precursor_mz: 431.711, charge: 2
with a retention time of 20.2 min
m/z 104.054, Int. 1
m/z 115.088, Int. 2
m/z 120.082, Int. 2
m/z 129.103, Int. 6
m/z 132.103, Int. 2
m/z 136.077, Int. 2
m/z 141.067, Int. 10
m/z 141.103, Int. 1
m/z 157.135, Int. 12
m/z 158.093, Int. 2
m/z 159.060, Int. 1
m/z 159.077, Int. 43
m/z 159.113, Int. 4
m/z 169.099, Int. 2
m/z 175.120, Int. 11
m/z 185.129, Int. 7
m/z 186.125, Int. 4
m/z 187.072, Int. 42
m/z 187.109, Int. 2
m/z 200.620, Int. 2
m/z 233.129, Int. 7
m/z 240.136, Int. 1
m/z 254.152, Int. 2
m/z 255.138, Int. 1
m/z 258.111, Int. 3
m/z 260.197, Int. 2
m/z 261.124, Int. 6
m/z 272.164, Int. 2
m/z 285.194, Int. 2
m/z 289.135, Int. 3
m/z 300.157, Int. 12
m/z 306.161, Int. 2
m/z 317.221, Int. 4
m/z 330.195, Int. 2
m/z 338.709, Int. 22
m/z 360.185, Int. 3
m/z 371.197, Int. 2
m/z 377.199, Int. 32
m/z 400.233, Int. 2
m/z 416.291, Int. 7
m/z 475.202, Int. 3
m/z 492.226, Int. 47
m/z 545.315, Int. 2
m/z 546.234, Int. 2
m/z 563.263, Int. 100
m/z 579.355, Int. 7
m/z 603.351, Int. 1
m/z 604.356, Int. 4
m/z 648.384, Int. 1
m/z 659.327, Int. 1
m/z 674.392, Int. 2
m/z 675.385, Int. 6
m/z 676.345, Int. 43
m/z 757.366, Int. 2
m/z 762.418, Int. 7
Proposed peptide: DALADAMR, probability 0.99
Modified residues: none; Formula: C34H59N11O13S; Calculated monoisotopic mass: 861.4015 Da; Matched intensity: 74%; Bonds covered: 6 of 7; Source protein: Uroporphyrinogen decarboxylase (GFC01_10595, A0A6N7IS02); Location: 192-199; Order not shown by the fragments: D1-A2
Peak assignments:
| m/z | ion |
|---|---|
| 104.05 | immonium M |
| 157.14 | AL-CO internal |
| 158.09 | y(1)-NH3 |
| 159.08 | a(2) |
| 175.12 | y(1) |
| 185.13 | AL internal |
| 187.07 | b(2) |
| 258.11 | ADA internal |
| 272.16 | a(3) |
| 289.14 | y(2)-NH3 |
| 300.16 | b(3) |
| 306.16 | y(2) |
| 371.20 | b(4) |
| 377.20 | y(3) |
| 475.20 | y(4)-NH3 |
| 492.23 | y(4) |
| 546.23 | y(5)-NH3 |
| 563.26 | y(5) |
| 659.33 | y(6)-NH3 |
| 676.35 | y(6) |

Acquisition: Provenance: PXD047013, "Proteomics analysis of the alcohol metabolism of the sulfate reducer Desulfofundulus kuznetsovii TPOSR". organism=Desulfofundulus sp. TPOSR. Proteins were subjected to digestion with trypsin. Fragmentation was carried out by HCD, with Orbitrap Exploris 480 as the instrument.